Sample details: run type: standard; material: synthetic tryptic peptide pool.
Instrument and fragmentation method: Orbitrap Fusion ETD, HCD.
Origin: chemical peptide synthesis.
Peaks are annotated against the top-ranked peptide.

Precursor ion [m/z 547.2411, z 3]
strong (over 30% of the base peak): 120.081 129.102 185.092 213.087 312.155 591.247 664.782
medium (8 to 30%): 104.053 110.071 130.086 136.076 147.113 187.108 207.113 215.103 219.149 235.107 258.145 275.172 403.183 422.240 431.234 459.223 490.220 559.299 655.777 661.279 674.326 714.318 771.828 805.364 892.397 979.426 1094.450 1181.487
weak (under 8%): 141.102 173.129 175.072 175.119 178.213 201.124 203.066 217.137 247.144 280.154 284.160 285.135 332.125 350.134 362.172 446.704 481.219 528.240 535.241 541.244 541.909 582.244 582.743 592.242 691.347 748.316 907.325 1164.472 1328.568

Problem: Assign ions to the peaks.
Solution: 147.11 is y1 +K; 275.17 is y2 +Q; 422.24 is y3 +F; 559.30 is y4 +H; 280.15 is y4^2; 674.33 is y5 +D; 805.36 is y6 +M; 403.18 is y6^2; 892.40 is y7 +S; 446.70 is y7^2; 979.43 is y8 +S; 490.22 is y8^2; 1094.45 is y9 +D; 1181.49 is y10 +S; 591.25 is y10^2; 1328.57 is y11 +F; 664.78 is y11^2; 714.32 is y12^2 +V; 771.83 is y13^2 +D; 213.09 is b2 +PD; 312.16 is b3 +V; 459.22 is b4 +F; 661.28 is b6 +SD; 748.32 is b7 +S; 129.10 is y1-H2O; 130.09 is y1-NH3; 258.15 is y2-NH3; 481.22 is y8-H2O^2; 1164.47 is y10-NH3; 582.24 is y10-H2O^2; 655.78 is y11-H2O^2; 528.24 is b5-H2O; 185.09 is a2; 284.16 is a3; 431.23 is a4; 541.24 is precursor-H2O^3; 175.07 is internal SS; 187.11 is internal DV-CO; 203.07 is internal SD; 207.11 is internal FS-CO; 215.10 is internal DV; 219.15 is internal VF-CO; 235.11 is internal FS; 247.14 is internal VF; 285.14 is internal HF; 332.13 is internal FSD-H2O; 350.13 is internal FSD; 362.17 is internal DVF; 104.05 is imm(M); 110.07 is imm(H); 120.08 is imm(F); 582.74 is y10-H2O^2 13C

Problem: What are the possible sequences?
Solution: PDVFSDSSMDHFQK
Confidence in the match: 99%

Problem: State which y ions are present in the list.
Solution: y1, y2, y3, y4, y5, y6, y7, y8, y9, y10, y11, y12 and y13.

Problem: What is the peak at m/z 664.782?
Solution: The peak at m/z 664.782 is the ion y11^2, which here means the last 11 residues (FSDSSMDHFQK), charge 2+.

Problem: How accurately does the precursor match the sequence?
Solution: +1.9 ppm, based on a calculated m/z of 547.2401.